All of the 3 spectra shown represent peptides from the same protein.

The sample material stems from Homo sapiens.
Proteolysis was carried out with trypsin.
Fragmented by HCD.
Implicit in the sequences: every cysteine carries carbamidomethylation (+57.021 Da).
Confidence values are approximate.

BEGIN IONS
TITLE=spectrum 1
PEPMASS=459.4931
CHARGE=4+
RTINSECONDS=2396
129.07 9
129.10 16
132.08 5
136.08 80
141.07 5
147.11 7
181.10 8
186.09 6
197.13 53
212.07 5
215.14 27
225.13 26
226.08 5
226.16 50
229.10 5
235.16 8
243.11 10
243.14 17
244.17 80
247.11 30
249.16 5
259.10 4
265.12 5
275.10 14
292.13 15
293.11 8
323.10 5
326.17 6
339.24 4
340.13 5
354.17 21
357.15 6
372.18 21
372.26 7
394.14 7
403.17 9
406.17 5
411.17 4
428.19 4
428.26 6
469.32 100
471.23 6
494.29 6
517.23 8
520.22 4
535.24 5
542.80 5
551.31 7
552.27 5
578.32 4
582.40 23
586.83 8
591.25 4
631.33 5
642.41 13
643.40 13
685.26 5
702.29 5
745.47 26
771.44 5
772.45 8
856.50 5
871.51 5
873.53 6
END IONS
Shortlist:
#1 ELEYQANNQYIPKPK (prob. 99%)
Ions assigned: {"y1": 147.11, "y2": 244.17, "y3": 372.26, "y4": 469.32, "y4 2+": 235.16, "y5": 582.40, "y6": 745.47, "y6 3+": 249.16, "y7": 873.53, "y8 2+": 494.29, "y9 2+": 551.31, "y10 2+": 586.83, "b2": 243.14, "b3": 372.18, "b4": 535.24, "y1-H2O": 129.10, "y2-H2O": 226.16, "y7-NH3": 856.50, "y9-NH3 2+": 542.80, "y10-NH3 2+": 578.32, "b2-H2O": 225.13, "b3-H2O": 354.17, "b4-H2O": 517.23, "a2": 215.14, "internal-AN": 186.09, "internal-NN": 229.10, "internal-NQ": 243.11, "internal-EY-CO": 265.12, "internal-EY-H2O": 275.10, "internal-YQ": 292.13, "internal-EY": 293.11, "internal-IPK": 339.24, "internal-NNQ": 357.15, "internal-NQY": 406.17, "internal-QANN": 428.19, "internal-NNQY": 520.22, "imm(Y)": 136.08}

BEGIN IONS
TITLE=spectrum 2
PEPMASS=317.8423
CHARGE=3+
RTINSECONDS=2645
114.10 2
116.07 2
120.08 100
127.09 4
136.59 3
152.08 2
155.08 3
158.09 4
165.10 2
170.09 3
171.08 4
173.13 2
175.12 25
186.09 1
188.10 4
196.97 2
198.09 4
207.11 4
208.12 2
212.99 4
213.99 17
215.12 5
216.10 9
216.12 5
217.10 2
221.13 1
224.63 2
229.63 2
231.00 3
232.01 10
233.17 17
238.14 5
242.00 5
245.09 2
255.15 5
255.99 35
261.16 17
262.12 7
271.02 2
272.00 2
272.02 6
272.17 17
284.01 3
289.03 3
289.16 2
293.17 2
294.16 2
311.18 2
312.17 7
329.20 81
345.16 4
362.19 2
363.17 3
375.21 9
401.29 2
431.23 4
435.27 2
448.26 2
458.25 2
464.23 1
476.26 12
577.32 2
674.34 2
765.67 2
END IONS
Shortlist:
#1 IFNTFGPR (prob. 99%)
Ions assigned: {"y1": 175.12, "y2": 272.17, "y2 2+": 136.59, "y3": 329.20, "y3 2+": 165.10, "y4": 476.26, "y5": 577.32, "y5 2+": 289.16, "b2": 261.16, "b3": 375.21, "y1-NH3": 158.09, "y2-NH3": 255.15, "y3-H2O": 311.18, "b4-H2O": 458.25, "a2": 233.17, "p-NH3 3+": 312.17, "internal-GP-CO": 127.09, "internal-GP": 155.08, "internal-NT-CO": 188.10, "internal-NT-H2O": 198.09, "internal-NT": 216.10, "internal-FN": 262.12, "internal-FNT-H2O": 345.16, "internal-FNT": 363.17, "imm(F)": 120.08}

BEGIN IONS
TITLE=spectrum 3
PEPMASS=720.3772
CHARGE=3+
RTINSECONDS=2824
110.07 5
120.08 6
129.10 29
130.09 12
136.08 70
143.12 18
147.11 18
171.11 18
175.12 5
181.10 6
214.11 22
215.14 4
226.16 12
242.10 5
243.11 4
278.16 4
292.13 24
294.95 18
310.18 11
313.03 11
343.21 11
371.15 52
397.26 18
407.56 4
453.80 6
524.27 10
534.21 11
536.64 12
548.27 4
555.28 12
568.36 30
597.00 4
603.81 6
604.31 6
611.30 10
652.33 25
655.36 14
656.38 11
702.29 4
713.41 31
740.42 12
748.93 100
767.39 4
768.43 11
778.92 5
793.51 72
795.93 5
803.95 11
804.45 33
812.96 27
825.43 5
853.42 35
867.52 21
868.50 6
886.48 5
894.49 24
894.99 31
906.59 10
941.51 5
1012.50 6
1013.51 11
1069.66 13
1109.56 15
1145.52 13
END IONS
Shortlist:
#1 ELEYQANNQYIPKPKPAR (prob. 90%)
Ions assigned: {"y1": 175.12, "y3": 343.21, "y5": 568.36, "y7": 793.51, "y7 2+": 397.26, "y8": 906.59, "y8 2+": 453.80, "y9": 1069.66, "y11 2+": 656.38, "y12 2+": 713.41, "y13 2+": 748.93, "y14 2+": 812.96, "y15 2+": 894.49, "y13-NH3 2+": 740.42, "y14-NH3 2+": 804.45, "a2": 215.14, "internal-PK": 226.16, "internal-NQ": 243.11, "internal-YQ": 292.13, "imm(Y)": 136.08, "y15 2+ 13C": 894.99}

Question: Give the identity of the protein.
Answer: UDP-glucuronic acid decarboxylase 1 (UXS1, Q8NBZ7).

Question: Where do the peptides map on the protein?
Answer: IFNTFGPR (258-265), ELEYQANNQYIPKPK (394-408), ELEYQANNQYIPKPKPAR (394-411).

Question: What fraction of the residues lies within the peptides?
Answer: Covered: 26 of 420 residues = 6%.